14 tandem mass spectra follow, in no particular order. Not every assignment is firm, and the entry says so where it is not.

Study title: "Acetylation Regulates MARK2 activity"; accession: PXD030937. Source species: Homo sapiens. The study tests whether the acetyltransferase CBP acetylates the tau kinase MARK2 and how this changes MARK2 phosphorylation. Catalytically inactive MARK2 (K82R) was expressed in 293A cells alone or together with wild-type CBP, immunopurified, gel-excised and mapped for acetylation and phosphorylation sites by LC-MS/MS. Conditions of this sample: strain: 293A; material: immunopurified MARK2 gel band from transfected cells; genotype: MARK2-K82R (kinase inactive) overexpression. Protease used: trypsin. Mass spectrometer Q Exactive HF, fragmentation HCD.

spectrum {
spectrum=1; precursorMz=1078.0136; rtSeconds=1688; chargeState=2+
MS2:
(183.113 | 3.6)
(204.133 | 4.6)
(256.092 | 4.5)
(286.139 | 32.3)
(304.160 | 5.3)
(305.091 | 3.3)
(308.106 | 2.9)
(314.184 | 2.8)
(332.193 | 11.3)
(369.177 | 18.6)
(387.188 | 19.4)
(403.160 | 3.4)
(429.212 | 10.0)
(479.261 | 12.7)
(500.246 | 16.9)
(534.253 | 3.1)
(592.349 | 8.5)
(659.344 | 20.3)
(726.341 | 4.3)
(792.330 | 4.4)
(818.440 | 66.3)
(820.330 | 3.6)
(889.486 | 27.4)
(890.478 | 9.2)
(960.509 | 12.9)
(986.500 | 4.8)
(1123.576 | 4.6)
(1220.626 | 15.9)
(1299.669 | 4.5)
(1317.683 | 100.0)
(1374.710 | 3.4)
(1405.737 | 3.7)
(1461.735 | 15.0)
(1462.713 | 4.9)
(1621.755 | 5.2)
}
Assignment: LD[Carbamidomethyl]TFC[Carbamidomethyl]GSPPYAAPELFQGK (outside chance); or [Carbamidomethyl]-LDTFC[Carbamidomethyl]GSPPYAAPELFQGK (outside chance)
The doubt is over which residue is modified.
Matched peaks (top candidate): 1317.683 = y12, 818.440 = y7, 286.139 = b2, 889.486 = y8, 659.344 = y12^2+, 387.188 = b3, 369.177 = b3-18, 500.246 = int. PPYAA, 1220.626 = y11, 1461.735 = y14, 960.509 = y9, 479.261 = y4, 332.193 = y3, 429.212 = int. PPYA, 592.349 = y5, 1621.755 = y15, 1123.576 = y10, 204.133 = y2, 1299.669 = y12-18, 820.330 = b7-18, 305.091 = int. C[Carbamidomethyl]GS, 534.253 = b4, 308.106 = int. FC[Carbamidomethyl], 314.184 = y3-18

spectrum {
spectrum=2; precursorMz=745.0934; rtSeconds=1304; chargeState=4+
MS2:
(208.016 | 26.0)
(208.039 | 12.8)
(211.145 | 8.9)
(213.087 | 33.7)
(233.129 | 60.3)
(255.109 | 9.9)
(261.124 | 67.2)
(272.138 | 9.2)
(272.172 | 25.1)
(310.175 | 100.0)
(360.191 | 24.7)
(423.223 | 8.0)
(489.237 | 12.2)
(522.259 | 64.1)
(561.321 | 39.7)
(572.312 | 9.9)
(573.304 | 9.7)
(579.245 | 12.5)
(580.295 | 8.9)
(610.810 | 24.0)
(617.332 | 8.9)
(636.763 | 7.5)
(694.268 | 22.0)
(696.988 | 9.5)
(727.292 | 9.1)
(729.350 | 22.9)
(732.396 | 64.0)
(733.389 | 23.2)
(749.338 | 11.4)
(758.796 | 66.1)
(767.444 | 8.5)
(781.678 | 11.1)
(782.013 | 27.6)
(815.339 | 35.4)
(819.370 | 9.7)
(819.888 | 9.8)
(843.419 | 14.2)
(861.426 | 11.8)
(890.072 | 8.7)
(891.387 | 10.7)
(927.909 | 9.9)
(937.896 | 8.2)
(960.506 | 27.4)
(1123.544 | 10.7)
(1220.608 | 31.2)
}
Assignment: DRW[Dioxidation]MNVGHEDDELKPYVEPLPDYK (uncertain); or DRWM[Dioxidation]NVGHEDDELKPYVEPLPDYK (outside chance)
The doubt is over which residue is modified.
Protein match: Serine/threonine-protein kinase MARK2 (MARK2, Q7KZI7)
Matched peaks (top candidate): 310.175 = y2, 261.124 = int. PY, 758.796 = b12^2+, 522.259 = y4, 732.396 = y6, 233.129 = int. PY-28, 815.339 = b13^2+, 213.087 = int. PD, 1220.608 = y10, 782.013 = b19^3+ isotope, 960.506 = y8, 360.191 = int. PYV, 610.810 = y10^2+, 694.268 = b11^2+, 843.419 = y7-18, 579.245 = b9^2+, 489.237 = int. PYVE, 861.426 = y7, 749.338 = b18^3+, 781.678 = b19^3+, 891.387 = b7, 927.909 = b15^2+, 255.109 = b2-17, 819.370 = b20^3+, 272.138 = b2, 211.145 = int. PL, 617.332 = y5-18, 890.072 = b22^3+, 423.223 = int. PLPD, 636.763 = b10^2+

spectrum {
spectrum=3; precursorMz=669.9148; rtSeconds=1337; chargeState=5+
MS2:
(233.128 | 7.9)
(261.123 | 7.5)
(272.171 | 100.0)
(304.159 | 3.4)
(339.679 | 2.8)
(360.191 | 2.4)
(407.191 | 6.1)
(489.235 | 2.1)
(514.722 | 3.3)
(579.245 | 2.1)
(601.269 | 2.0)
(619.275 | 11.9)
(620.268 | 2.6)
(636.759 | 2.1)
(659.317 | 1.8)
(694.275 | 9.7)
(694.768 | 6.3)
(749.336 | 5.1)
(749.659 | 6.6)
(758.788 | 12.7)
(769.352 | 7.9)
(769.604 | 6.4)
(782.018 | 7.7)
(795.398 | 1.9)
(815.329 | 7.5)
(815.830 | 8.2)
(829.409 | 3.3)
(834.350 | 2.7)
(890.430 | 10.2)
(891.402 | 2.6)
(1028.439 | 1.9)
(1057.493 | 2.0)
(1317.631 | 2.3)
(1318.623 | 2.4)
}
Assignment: DRW[Dioxidation]MNVGHEDDELKPYVEPLPDYKDPR (outside chance); or DRWM[Dioxidation]NVGHEDDELKPYVEPLPDYKDPR (outside chance)
The doubt is over which residue is modified.
Matched peaks (top candidate): 272.171 = y2, 758.788 = b12^2+, 619.275 = int. PDYKD, 890.430 = y7, 694.275 = b11^2+, 815.830 = b13^2+ isotope, 233.128 = int. PY-28, 815.329 = b13^2+, 261.123 = int. PY, 407.191 = int. DYK, 749.336 = b18^3+, 514.722 = b8^2+, 339.679 = y5^2+, 834.350 = b6, 360.191 = int. PYV, 489.235 = int. PYVE, 579.245 = b9^2+, 636.759 = b10^2+, 1028.439 = b8

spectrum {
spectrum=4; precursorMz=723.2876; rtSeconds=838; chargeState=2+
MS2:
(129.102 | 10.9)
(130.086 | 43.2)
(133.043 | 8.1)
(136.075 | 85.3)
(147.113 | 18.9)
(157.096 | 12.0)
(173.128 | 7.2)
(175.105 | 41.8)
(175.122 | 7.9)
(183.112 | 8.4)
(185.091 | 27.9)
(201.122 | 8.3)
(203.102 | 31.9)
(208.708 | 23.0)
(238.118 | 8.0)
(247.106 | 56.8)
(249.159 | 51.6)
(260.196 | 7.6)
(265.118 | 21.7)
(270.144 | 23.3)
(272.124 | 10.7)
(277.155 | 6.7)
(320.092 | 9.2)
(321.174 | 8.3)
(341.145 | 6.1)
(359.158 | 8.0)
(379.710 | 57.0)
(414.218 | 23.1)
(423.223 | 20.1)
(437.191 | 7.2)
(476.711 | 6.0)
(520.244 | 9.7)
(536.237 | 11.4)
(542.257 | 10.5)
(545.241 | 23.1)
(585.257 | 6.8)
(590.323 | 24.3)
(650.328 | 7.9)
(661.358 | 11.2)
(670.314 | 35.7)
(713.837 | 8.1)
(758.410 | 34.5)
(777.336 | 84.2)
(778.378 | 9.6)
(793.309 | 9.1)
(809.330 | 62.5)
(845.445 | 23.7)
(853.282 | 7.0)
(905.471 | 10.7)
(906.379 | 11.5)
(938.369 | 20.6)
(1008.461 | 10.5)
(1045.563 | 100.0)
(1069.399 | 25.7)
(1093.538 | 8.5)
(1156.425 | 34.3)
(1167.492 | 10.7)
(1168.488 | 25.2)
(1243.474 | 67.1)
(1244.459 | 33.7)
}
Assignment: TTSSMEPNEM[Dioxidation]MR (outside chance); or TTSSMEPNEMM[Dioxidation]R (outside chance); or TTSSM[Dioxidation]EPNEMMR (outside chance)
The doubt is over which residue is modified.
Protein match: Serine/threonine-protein kinase MARK2 (MARK2, Q7KZI7)
Matched peaks (top candidate): 1243.474 = y10, 809.330 = y6, 175.105 = a2, 1156.425 = y9, 203.102 = b2, 185.091 = b2-18, 1069.399 = y8, 938.369 = y7, 272.124 = b3-18, 359.158 = b4-18, 175.122 = y1, 341.145 = int. EPN

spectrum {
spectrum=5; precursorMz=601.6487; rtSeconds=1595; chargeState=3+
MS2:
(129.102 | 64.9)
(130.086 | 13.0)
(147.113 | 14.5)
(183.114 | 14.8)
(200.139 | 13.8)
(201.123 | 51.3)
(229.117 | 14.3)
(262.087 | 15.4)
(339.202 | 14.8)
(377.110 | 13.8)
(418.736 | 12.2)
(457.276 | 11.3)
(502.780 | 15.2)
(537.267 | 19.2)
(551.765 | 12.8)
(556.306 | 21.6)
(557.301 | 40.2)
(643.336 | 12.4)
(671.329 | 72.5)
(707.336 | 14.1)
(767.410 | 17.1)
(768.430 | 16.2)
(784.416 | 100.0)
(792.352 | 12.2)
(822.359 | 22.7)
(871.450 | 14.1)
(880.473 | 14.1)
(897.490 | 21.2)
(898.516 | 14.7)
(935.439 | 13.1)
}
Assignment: DLKAENLLLDGDMNIK selected as M+1 (probable)
Modifications: none
Explained intensity: 65%
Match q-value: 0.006
Protein match: Serine/threonine-protein kinase MARK1 (MARK1, Q9P0L2)
Matched peaks: 784.416 = b7, 671.329 = b6, 129.102 = y1-18, 201.123 = a2, 557.301 = b5, 897.490 = b8, 339.202 = b3-18, 147.113 = y1, 229.117 = b2, 880.473 = b8-17, 200.139 = int. KA, 130.086 = y1-17, 643.336 = a6, 792.352 = y7

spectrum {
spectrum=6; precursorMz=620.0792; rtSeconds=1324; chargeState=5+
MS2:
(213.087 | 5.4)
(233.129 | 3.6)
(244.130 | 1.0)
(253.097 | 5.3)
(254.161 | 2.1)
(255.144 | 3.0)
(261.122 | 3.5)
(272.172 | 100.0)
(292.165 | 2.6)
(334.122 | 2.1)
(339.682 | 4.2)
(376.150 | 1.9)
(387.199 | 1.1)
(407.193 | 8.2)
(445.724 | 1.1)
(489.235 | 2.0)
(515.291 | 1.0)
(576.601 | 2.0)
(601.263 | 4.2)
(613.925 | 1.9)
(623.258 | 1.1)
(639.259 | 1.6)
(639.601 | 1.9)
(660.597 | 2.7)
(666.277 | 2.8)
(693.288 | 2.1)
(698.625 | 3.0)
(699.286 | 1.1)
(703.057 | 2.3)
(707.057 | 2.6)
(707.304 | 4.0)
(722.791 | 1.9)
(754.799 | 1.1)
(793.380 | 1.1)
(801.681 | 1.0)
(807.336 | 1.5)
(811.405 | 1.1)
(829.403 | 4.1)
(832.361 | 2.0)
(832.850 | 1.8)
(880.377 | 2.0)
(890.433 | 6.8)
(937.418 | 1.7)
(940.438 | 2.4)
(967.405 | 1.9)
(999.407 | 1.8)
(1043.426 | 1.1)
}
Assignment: WM[Oxidation]NVGHEDDELKPYVEPLPDYKDPR + a calcium ion in place of two protons (+37.947 Da) (site open) (uncertain)
Matched peaks: 272.172 = y2, 407.193 = int. DYK, 890.433 = y7, 213.087 = int. PD, 339.682 = y5^2+, 233.129 = int. PY-28, 261.122 = int. PY, 255.144 = y2-17, 698.625 = b17^3+, 666.277 = b16^3+, 292.165 = int. YK, 254.161 = y2-18, 334.122 = b2, 489.235 = int. PYVE, 376.150 = int. PDY, 445.724 = y7^2+, 623.258 = b15^3+, 754.799 = b12^2+, 387.199 = y3, 793.380 = y6, 515.291 = y4, 244.130 = int. KD

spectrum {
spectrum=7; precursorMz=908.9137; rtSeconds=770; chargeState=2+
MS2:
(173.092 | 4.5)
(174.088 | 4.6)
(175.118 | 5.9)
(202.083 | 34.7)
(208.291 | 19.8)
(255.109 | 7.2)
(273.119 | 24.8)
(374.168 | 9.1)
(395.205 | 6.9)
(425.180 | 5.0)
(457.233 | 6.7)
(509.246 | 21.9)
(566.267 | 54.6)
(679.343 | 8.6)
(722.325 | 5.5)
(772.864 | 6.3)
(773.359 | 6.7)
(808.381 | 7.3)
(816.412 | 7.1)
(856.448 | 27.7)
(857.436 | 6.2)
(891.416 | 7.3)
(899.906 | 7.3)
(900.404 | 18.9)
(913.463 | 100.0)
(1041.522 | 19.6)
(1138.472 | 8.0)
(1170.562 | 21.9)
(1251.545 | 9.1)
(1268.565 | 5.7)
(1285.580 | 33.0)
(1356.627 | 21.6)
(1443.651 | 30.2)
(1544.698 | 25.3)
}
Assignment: none found

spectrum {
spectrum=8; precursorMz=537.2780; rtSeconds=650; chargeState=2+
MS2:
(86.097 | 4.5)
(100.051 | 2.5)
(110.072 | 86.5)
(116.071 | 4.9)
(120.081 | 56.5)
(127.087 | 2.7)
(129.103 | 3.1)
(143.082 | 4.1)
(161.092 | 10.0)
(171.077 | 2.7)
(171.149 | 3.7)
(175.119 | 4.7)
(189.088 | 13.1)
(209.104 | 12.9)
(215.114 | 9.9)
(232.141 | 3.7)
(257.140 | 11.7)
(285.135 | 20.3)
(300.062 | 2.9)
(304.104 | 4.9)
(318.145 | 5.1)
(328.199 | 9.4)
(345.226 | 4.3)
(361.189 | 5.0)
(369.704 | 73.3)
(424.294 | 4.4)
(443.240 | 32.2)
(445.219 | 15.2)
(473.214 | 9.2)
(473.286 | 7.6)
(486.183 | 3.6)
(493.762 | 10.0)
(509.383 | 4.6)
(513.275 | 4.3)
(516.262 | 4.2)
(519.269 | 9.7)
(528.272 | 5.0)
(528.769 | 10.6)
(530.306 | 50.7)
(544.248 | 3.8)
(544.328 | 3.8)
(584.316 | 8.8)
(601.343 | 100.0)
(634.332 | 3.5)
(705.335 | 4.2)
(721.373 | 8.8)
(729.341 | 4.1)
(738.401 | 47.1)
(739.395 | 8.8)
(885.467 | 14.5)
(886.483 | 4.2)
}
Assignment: none found

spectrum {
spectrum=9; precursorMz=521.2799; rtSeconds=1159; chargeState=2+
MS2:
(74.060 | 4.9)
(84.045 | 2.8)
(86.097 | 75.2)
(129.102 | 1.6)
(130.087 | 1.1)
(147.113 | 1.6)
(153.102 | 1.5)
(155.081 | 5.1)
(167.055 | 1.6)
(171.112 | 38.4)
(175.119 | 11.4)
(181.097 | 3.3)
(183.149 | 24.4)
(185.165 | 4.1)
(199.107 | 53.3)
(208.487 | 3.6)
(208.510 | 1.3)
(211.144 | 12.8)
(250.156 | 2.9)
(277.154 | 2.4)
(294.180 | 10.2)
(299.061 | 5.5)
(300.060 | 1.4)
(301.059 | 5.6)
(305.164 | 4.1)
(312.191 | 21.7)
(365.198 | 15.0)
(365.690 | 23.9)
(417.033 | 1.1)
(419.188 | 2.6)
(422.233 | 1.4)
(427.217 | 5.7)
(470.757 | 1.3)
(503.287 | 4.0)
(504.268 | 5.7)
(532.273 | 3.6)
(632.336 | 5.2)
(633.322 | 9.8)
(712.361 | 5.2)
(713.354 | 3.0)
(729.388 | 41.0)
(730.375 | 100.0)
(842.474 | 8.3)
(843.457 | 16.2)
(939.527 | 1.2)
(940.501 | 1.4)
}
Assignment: TPLPTLN[Deamidated]ER (probable)
Modifications: deamidation on N7
Explained intensity: 78%
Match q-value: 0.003
Protein match: Serine/threonine-protein kinase MARK2 (MARK2, Q7KZI7)
Matched peaks: 730.375 = y6, 86.097 = imm. L/I, 199.107 = b2, 171.112 = a2, 183.149 = int. PL-28, 365.690 = y6^2+, 312.191 = b3, 843.457 = y7, 211.144 = int. PL, 175.119 = y1, 294.180 = b3-18, 633.322 = y5, 427.217 = int. PTLN[Deamidated], 712.361 = y6-18, 74.060 = a1, 532.273 = y4, 181.097 = b2-18, 713.354 = y6-17, 84.045 = imm. E-18, 419.188 = y3, 422.233 = y7^2+, 940.501 = y8, 470.757 = y8^2+

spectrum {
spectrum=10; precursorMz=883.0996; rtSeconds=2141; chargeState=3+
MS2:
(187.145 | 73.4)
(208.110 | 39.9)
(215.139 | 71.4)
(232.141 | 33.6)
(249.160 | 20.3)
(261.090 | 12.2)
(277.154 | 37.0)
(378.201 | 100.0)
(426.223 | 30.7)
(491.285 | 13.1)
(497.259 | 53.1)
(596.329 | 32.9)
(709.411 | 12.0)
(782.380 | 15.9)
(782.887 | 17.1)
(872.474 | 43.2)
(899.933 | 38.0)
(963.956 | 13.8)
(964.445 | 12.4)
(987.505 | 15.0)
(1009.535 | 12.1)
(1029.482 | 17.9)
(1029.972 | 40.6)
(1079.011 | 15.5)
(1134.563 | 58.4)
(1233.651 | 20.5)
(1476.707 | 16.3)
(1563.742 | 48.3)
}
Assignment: TLYLVMEYASGGEVFDYLVAH[Carbamidomethyl]GR (favoured)
Matched peaks: 378.201 = b3, 187.145 = a2, 215.139 = b2, 1134.563 = y9, 497.259 = y4, 1563.742 = y14, 872.474 = y7, 277.154 = int. LY, 232.141 = y2, 596.329 = y5, 426.223 = y3, 1233.651 = y10, 249.160 = int. LY-28, 1029.482 = y18^2+, 782.887 = y14^2+ isotope, 1476.707 = y13, 782.380 = y14^2+, 1079.011 = y19^2+, 987.505 = y8, 963.956 = y17^2+, 491.285 = b4, 261.090 = int. ME, 709.411 = y6

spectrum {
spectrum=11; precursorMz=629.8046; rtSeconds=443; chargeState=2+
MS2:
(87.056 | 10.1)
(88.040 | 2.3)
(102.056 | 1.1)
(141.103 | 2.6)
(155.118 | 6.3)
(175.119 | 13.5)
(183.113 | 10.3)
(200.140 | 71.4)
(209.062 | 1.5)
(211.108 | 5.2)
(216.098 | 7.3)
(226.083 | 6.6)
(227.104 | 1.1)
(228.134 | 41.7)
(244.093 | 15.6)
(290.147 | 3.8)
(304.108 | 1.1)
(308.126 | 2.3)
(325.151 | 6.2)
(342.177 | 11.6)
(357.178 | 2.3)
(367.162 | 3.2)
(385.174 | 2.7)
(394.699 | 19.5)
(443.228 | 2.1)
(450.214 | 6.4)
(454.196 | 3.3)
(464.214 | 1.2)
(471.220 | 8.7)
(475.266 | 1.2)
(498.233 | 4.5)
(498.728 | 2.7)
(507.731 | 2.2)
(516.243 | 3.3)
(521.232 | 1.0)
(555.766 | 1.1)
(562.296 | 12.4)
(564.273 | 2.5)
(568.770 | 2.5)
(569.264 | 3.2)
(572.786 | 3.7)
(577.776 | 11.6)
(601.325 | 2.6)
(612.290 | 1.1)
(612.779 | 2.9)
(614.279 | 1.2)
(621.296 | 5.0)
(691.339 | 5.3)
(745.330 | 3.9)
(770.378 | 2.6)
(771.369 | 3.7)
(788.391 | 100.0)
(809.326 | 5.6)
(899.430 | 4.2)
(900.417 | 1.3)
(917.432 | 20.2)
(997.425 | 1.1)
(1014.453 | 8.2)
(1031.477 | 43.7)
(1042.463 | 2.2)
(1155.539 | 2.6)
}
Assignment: NLNEPESK[Carbamidomethyl]DR (favoured)
Matched peaks: 788.391 = y6, 200.140 = a2, 1031.477 = y8, 228.134 = b2, 917.432 = y7, 394.699 = y6^2+, 244.093 = int. NE, 175.119 = y1, 562.296 = y4, 342.177 = b3, 87.056 = a1, 471.220 = b4, 1014.453 = y8-17, 216.098 = int. NE-28, 226.083 = int. NE-18, 450.214 = y7-18^2+, 325.151 = b3-17, 691.339 = y5, 211.108 = b2-17, 621.296 = prec-17^2+, 899.430 = y7-18, 290.147 = y2, 572.786 = y9^2+, 771.369 = y6-17, 454.196 = b4-17, 516.243 = y8^2+, 770.378 = y6-18, 564.273 = y9-17^2+, 357.178 = int. LNE, 88.040 = imm. D, 507.731 = y8-17^2+, 443.228 = a4, 475.266 = y3, 614.279 = int. PESK[Carbamidomethyl]D, 227.104 = int. EP, 102.056 = imm. E

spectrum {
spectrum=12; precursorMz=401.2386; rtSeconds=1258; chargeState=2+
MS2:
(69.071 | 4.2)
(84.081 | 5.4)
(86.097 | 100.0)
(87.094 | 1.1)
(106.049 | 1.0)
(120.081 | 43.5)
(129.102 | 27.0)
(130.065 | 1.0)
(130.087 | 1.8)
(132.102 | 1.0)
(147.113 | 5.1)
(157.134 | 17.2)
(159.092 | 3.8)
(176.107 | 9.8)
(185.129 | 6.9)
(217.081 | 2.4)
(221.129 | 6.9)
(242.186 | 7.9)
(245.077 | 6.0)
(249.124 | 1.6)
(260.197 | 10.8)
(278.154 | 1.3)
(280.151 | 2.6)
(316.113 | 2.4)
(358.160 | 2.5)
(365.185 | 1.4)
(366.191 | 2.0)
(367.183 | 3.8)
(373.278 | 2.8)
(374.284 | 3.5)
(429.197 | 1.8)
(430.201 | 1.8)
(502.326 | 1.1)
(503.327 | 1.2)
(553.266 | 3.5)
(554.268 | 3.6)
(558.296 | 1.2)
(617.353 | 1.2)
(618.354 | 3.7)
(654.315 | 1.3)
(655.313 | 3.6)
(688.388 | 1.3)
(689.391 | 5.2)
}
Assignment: IAN[Deamidated]ELKL (probable)
Modifications: deamidation on N3
Explained intensity: 54%
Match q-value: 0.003
Matched peaks: 86.097 = imm. L/I, 157.134 = a2, 260.197 = y2, 242.186 = y2-18, 185.129 = b2, 245.077 = int. N[Deamidated]E, 84.081 = imm. K-17, 373.278 = y3, 358.160 = int. N[Deamidated]EL, 316.113 = int. AN[Deamidated]E, 217.081 = int. N[Deamidated]E-28, 429.197 = b4, 688.388 = y6, 617.353 = y5, 502.326 = y4, 132.102 = y1

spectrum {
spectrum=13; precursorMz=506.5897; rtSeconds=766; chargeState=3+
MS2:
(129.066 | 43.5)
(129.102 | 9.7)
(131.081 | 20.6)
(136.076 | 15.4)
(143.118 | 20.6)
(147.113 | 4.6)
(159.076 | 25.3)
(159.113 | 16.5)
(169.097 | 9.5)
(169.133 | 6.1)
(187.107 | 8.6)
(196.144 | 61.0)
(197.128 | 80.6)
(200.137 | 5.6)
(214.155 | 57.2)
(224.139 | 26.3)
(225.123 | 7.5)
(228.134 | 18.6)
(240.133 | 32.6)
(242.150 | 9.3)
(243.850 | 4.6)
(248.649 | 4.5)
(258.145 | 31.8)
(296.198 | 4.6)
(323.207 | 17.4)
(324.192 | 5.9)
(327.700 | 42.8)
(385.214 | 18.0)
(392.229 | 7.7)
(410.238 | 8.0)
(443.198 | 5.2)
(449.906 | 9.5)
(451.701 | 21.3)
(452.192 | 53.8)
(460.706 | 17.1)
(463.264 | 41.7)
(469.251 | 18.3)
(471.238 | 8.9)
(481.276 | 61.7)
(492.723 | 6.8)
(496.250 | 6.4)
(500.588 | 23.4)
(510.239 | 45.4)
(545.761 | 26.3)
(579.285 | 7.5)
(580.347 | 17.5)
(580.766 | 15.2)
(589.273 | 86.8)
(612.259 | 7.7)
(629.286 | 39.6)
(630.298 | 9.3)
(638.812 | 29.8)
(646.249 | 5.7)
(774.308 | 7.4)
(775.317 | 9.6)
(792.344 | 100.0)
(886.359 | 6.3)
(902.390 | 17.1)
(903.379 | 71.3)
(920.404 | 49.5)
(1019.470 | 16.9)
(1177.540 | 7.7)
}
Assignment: QIVSAVQYC[Carbamidomethyl]H[Carbamidomethyl]QK (favoured)
Matched peaks: 792.344 = y5, 589.273 = y9^2+, 903.379 = y6-17, 481.276 = b5-18, 214.155 = a2, 452.192 = y6-17^2+, 920.404 = y6, 510.239 = y7^2+, 629.286 = y4, 258.145 = y2-17, 638.812 = y10^2+, 545.761 = y8^2+, 224.139 = b2-18, 159.076 = int. SA, 500.588 = prec-18^3+, 131.081 = int. SA-28, 228.134 = int. VQ, 469.251 = y3, 580.347 = b6-18, 323.207 = b3-18, 460.706 = y6^2+, 1019.470 = y7, 159.113 = int. VS-28, 136.076 = imm. Y, 580.766 = y9-17^2+, 129.102 = y1-18, 775.317 = y5-17, 169.097 = int. VS-18, 242.150 = b2, 630.298 = y10-17^2+, 187.107 = int. VS, 410.238 = b4-18, 1177.540 = y9, 612.259 = y4-17, 225.123 = b2-17, 324.192 = b3-17, 200.137 = int. VQ-28, 147.113 = y1

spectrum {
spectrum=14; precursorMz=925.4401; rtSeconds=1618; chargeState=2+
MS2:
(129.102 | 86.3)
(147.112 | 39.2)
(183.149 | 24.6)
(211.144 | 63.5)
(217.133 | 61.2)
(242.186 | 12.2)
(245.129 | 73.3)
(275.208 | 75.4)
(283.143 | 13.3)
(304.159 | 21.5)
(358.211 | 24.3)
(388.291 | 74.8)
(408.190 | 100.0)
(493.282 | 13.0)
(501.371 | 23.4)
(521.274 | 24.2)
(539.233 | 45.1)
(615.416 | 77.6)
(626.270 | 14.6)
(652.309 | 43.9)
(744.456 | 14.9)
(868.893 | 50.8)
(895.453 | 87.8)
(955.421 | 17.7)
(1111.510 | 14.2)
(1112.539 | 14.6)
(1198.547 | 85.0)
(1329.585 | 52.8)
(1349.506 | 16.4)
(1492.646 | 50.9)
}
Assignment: IPFYMSTDC[Trioxidation]ENLLKK (probable)
Modifications: trioxidation on C9
Explained intensity: 95%
Matched peaks: 408.190 = int. PFY, 895.453 = y7, 129.102 = y1-18, 1198.547 = y10, 615.416 = y5, 275.208 = y2, 388.291 = y3, 245.129 = int. PF, 211.144 = b2, 217.133 = int. PF-28, 1329.585 = y11, 1492.646 = y12, 868.893 = y14^2+, 539.233 = int. PFYM, 652.309 = b5, 147.112 = y1, 183.149 = a2, 358.211 = b3, 521.274 = b4, 501.371 = y4, 955.421 = b8, 1349.506 = b11, 744.456 = y6, 1111.510 = y9, 493.282 = a4, 242.186 = int. LK